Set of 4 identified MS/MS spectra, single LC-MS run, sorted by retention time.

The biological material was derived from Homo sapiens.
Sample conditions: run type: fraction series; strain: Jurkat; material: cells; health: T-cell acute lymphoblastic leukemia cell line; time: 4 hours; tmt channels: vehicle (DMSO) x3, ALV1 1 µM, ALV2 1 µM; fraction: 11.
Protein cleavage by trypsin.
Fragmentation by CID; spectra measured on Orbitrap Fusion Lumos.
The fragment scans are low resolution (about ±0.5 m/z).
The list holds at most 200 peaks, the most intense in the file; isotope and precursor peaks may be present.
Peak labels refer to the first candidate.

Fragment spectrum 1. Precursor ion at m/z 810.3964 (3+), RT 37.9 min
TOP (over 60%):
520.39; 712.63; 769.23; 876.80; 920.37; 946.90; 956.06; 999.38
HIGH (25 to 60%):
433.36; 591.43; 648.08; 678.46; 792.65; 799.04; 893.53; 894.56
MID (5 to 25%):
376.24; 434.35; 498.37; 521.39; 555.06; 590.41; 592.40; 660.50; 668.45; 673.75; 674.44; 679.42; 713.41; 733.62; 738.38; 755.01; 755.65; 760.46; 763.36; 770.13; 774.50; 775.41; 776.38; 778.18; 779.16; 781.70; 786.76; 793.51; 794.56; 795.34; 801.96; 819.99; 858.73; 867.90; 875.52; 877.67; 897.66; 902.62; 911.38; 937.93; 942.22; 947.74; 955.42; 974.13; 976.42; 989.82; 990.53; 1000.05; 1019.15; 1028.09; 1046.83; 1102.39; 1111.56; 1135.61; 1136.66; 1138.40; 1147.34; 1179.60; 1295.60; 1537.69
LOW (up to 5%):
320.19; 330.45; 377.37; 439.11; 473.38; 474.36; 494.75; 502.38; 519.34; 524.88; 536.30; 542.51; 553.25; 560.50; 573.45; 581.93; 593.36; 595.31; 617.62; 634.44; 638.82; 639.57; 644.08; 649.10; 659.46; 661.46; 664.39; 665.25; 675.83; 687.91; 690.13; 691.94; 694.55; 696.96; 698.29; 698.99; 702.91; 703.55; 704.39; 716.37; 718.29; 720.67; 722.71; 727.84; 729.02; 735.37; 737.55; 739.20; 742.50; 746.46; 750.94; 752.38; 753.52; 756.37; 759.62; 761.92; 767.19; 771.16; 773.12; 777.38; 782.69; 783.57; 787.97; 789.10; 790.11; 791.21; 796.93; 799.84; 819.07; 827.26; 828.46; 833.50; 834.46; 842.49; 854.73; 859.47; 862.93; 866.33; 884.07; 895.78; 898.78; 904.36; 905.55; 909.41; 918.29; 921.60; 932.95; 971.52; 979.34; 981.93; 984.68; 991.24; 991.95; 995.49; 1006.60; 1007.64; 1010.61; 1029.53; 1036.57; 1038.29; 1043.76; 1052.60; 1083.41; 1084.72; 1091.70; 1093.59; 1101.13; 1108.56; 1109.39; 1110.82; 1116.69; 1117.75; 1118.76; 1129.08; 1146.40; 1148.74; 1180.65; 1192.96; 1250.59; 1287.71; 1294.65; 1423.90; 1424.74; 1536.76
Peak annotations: 433.36 is y2 +GK(+229.16), 520.39 is y3 +S, 591.43 is y4 +A, 678.46 is y5 +S, 792.65 is y6 +N, 893.53 is y7 +T, 1006.60 is y8 +I, 1135.61 is y9 +E, 595.31 is b5, 866.33 is b7 +RD, 995.49 is b8 +E, 1108.56 is b9 +L, 1179.60 is b10 +A, 590.41 is b10^2, 1294.65 is b11 +D, 648.08 is b11^2, 712.63 is b12^2 +E, 1536.76 is b13 +I, 769.23 is b13^2, 876.80 is b15^2 +TN, 920.37 is b16^2 +S, 955.42 is b17^2 +A, 999.38 is b18^2 +S, 775.41 is y6-NH3, 376.24 is y1 or b6^2, 660.50 is y5-H2O or b18-H2O^3, 911.38 is b16-H2O^2 or b16-NH3^2, 434.35 is y2 isotope, 521.39 is y3 isotope, 592.40 is y4 isotope, 679.42 is y5 isotope, 776.38 is y6-NH3 isotope, 793.51 is y6 isotope, 1109.39 is b9 isotope, 1180.65 is b10 isotope
Shortlist:
1. HAEQERDELADEITNSASGK(+229.16) - very strong, 99%
Formula: C96[13C]4H162N29[15N]O40; Calculated monoisotopic mass: 2428.1669 Da; Bond coverage: 13 of 19; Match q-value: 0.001

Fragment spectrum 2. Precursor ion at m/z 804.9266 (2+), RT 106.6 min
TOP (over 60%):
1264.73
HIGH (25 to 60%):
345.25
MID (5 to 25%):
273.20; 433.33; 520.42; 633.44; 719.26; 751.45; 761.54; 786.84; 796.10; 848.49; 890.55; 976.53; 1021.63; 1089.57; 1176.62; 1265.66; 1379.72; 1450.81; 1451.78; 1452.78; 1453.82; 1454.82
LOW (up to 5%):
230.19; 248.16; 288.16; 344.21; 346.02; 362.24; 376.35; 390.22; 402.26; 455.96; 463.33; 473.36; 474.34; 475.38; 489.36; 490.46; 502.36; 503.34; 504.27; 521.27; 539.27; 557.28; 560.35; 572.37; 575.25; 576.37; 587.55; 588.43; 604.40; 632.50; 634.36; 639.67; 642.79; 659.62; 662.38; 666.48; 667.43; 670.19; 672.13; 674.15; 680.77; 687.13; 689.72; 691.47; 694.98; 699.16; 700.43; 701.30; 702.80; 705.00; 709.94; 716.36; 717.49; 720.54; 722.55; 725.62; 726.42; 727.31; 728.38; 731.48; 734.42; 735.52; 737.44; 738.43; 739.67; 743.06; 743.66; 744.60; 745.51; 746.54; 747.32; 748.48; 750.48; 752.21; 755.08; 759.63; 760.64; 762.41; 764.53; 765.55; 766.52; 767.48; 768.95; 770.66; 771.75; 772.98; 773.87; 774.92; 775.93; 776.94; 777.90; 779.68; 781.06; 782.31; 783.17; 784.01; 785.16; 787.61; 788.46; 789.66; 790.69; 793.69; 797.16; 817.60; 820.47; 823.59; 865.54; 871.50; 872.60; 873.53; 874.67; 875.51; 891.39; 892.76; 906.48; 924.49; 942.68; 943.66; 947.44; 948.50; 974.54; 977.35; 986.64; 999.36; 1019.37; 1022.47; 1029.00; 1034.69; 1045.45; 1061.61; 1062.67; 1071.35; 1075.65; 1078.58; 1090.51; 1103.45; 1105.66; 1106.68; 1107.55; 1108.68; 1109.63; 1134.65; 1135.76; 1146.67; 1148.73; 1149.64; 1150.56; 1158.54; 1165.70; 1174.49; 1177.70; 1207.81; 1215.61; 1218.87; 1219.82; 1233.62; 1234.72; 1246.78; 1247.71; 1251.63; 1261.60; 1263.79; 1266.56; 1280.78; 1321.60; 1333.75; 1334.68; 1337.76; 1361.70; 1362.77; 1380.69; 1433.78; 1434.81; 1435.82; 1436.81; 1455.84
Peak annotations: 376.35 is y1 +K(+229.16), 433.33 is y2 +G, 520.42 is y3 +S, 633.44 is y4 +I, 761.54 is y5 +Q, 890.55 is y6 +E, 1021.63 is y7 +M, 1207.81 is y8 +W, 1264.73 is y9 +G, 345.25 is b1 +(+229.16)-N(+0.98), 402.26 is b2 +G, 588.43 is b3 +W, 719.26 is b4 +M, 848.49 is b5 +E, 976.53 is b6 +Q, 1089.57 is b7 +I, 1176.62 is b8 +S, 1233.62 is b9 +G, 503.34 is y3-NH3, 744.60 is y5-NH3, 872.60 is y6-H2O, 1246.78 is y9-H2O, 560.35 is a3, 796.10 is prec-H2O^2, 504.27 is y3-NH3 isotope, 521.27 is y3 isotope, 634.36 is y4 isotope, 745.51 is y5-NH3 isotope, 762.41 is y5 isotope, 873.53 is y6-H2O isotope, 891.39 is y6 isotope, 977.35 is b6 isotope, 1022.47 is y7 isotope, 1090.51 is b7 isotope, 1177.70 is b8 isotope, 1234.72 is b9 isotope, 1247.71 is y9-H2O isotope, 1265.66 is y9 isotope
Shortlist:
1. (+229.16)-N(+0.98)GWMEQISGK(+229.16) - very strong, 98%
Formula: C65[13C]8H115N15[15N]2O21S; Calculated monoisotopic mass: 1607.8383 Da; Bond coverage: 9 of 9; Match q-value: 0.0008

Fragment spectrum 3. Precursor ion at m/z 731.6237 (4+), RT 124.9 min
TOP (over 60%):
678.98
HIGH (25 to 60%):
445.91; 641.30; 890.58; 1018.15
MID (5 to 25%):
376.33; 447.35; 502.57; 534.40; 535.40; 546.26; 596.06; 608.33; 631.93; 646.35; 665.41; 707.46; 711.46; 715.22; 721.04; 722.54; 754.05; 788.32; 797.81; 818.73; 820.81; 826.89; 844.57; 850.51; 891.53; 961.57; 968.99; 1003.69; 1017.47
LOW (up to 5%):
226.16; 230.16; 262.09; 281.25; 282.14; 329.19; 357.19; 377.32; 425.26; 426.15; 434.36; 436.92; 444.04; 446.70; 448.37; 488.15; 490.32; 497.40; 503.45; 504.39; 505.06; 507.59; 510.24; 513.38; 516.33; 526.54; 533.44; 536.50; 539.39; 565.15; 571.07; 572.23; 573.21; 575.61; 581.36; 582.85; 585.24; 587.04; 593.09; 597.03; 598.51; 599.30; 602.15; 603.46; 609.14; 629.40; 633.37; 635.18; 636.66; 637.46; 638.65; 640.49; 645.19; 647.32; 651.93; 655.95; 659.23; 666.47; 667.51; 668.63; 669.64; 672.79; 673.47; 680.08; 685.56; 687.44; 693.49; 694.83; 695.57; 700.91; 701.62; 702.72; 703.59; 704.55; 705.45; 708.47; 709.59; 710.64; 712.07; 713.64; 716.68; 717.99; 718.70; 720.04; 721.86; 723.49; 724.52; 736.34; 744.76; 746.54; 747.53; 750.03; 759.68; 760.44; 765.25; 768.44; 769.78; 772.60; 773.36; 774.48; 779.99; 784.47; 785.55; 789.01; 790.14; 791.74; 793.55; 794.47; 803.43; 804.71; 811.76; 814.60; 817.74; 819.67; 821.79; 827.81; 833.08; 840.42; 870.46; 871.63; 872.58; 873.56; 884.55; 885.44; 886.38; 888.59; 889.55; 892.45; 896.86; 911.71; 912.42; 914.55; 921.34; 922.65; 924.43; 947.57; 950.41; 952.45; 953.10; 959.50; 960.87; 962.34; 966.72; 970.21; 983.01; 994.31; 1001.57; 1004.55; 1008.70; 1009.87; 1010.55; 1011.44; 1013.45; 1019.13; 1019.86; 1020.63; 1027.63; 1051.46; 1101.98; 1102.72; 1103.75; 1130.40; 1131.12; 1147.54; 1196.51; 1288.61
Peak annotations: 376.33 is y1 +K(+229.16), 447.35 is y2 +A, 534.40 is y3 +S, 665.41 is y4 +M, 722.54 is y5 +G, 793.55 is y6 +A, 890.58 is y7 +P, 445.91 is y7^2, 1003.69 is y8 +L, 502.57 is y8^2, 646.35 is b4, 504.39 is b7^2 +SHH, 750.03 is b12^2, 641.30 is b15^3 +HWV, 678.98 is b16^3 +L, 850.51 is b22^3, 968.99 is b16-H3PO4^2, 608.33 is b14^3 or b15-H3PO4^3, 754.05 is b19^3 or y19-H2O^3, 818.73 is y13^2 or b13^2, 1017.47 is b16^2 or b17-H3PO4^2, 707.46 is prec-H3PO4^4, 377.32 is y1 isotope, 448.37 is y2 isotope, 535.40 is y3 isotope, 647.32 is b4 isotope, 723.49 is y5 isotope, 794.47 is y6 isotope, 891.53 is y7 isotope, 1004.55 is y8 isotope
Shortlist:
1. (+229.16)-LSSESHHGGS(+79.97)PIHWVLPAGMSAK(+229.16) - strong, 90%
Formula: C121[13C]8H202N33[15N]2O38PS; Calculated monoisotopic mass: 2922.4617 Da; Bond coverage: 11 of 22; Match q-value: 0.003

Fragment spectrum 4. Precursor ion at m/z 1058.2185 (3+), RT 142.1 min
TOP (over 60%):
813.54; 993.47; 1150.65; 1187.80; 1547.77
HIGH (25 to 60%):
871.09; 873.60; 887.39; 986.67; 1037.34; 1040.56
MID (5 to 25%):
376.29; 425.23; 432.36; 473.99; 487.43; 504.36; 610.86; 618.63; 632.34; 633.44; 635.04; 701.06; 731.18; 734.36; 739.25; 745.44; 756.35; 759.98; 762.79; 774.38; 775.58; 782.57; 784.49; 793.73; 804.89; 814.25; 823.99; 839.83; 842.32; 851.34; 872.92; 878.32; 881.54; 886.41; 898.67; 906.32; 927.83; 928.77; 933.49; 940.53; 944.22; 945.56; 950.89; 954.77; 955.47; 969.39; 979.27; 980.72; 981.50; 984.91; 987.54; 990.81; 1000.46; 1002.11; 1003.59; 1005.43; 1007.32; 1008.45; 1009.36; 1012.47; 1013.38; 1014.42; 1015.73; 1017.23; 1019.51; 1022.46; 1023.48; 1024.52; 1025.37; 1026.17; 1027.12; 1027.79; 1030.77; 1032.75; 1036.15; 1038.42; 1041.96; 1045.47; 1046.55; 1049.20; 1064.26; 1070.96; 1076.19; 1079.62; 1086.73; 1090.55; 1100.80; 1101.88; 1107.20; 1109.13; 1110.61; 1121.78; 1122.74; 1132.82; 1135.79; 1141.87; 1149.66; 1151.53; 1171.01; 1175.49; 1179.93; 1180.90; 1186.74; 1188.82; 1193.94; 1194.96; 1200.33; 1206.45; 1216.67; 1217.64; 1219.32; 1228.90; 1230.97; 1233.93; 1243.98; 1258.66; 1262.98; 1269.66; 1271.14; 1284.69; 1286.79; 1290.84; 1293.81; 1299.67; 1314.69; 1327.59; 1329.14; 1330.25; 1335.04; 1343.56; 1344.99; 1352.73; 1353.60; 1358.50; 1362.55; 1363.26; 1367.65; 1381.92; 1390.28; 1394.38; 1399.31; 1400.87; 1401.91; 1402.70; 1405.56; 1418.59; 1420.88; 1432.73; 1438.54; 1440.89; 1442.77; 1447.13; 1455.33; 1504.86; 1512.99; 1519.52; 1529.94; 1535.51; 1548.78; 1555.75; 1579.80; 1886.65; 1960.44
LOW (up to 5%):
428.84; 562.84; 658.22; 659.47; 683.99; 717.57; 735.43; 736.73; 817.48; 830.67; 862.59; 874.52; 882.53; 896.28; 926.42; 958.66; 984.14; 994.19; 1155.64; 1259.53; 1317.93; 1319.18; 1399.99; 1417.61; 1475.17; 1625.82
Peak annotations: 376.29 is y1 +K(+229.16), 504.36 is y2 +Q, 632.34 is y3 +Q, 745.44 is y4 +L, 873.60 is y5 +Q, 986.67 is y6 +I, 1100.80 is y7 +N, 1187.80 is y8 +S, 1286.79 is y9 +V, 1400.87 is y10 +N, 813.54 is y13^2 +PGA, 871.09 is y14^2 +D, 979.27 is y16^2 +SE, 1200.33 is y20^2, 432.36 is b2 +(+229.16)-SN(+0.98), 1216.67 is b10, 1432.73 is b12 +SE, 1547.77 is b13 +D, 944.22 is b17^2, 993.47 is b18^2 +V, 1150.65 is b21^2 +SNI, 1271.14 is b23^2 +QL, 1390.28 is b25-H2O^2, 774.38 is b6 or b13^2, 633.44 is y3 isotope, 874.52 is y5 isotope, 987.54 is y6 isotope, 1101.88 is y7 isotope, 1188.82 is y8 isotope, 1217.64 is b10 isotope, 1401.91 is y10 isotope, 1548.78 is b13 isotope
Shortlist:
1. (+229.16)-SN(+0.98)GTIALVDDSEDPGANVSNIQLQQK(+229.16) - strong, 90%
Formula: C128[13C]8H224N34[15N]2O50; Calculated monoisotopic mass: 3171.6301 Da; Bond coverage: 15 of 25; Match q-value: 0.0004